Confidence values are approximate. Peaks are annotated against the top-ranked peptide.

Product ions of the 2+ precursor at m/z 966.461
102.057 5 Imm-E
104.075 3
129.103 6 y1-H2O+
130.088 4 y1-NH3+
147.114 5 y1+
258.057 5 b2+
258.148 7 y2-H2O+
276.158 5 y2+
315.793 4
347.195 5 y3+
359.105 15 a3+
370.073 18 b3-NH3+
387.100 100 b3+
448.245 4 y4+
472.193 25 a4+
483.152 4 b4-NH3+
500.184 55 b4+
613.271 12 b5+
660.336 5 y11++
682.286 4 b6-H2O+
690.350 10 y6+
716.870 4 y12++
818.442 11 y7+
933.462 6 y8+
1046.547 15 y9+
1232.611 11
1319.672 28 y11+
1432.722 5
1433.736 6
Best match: C[Carbamidomethyl]N[Ammonia-loss]EIISWLDKNQTAEK [75%]; or something unlisted [25%]

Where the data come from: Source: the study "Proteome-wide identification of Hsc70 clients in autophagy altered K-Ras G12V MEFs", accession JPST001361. Origin (species): Mus musculus. The study identifies proteins bound to the chaperone Hsc70 in mouse embryonic fibroblasts carrying oncogenic K-Ras G12V, in cells with altered autophagy. Hsc70 complexes were co-immunoprecipitated and analysed by quantitative nano-LC-MS/MS. Four sample groups were each run in triplicate. The sample: strain: mouse embryonic fibroblasts, K-Ras G12V; material: cells; extract: Hsc70 co-immunoprecipitation. Peptides were generated by digestion with trypsin. The spectra were recorded on Q Exactive.